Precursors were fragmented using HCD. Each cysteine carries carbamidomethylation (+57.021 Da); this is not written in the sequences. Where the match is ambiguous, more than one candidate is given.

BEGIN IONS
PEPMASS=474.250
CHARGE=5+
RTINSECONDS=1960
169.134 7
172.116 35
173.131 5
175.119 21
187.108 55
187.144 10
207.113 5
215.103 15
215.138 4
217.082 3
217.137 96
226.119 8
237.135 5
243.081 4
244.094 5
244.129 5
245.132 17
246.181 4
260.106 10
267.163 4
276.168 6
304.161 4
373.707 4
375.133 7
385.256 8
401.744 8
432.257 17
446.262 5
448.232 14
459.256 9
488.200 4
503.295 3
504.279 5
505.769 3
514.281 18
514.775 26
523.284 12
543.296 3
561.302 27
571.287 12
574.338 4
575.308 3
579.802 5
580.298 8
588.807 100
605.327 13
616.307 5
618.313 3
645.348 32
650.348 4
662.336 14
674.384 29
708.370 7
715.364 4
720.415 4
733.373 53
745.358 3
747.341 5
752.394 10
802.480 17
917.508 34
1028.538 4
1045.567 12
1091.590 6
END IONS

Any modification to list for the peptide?
No modifications to list.

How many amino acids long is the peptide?
A total of 19 residues.

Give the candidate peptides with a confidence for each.
LYIENEGKMIMQDKLEKER (prob. 99%)

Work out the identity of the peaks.
175.12: y1; 217.14: internal MI-CO; 244.09: internal EN; 244.13: internal DK; 245.13: internal MI; 260.11: internal MQ; 304.16: y2; 375.13: internal MQD; 401.74: y6(2+); 432.26: y3; 459.26: y7(2+); 514.28: y8-H2O(2+); 514.78: y8-NH3(2+); 523.28: y8(2+); 561.30: y4; 579.80: y9-H2O(2+); 580.30: y9-NH3(2+); 588.81: y9(2+); 645.35: y10(2+); 674.38: y5; 802.48: y6; 917.51: y7; 1028.54: y8-NH3; 1045.57: y8

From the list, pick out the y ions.
y1, y2, y3, y4, y5, y6, y7, y8, y9 and y10.

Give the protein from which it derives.
Heat shock 70 kDa protein 4 (HSPA4, P34932), residues 596 to 614.

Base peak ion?
m/z 588.807: y9(2+), the last 9 residues (MQDKLEKER), charge 2+.

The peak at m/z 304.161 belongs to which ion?
The ion y2 accounts for m/z 304.161: the last 2 residues (ER), charge 1+.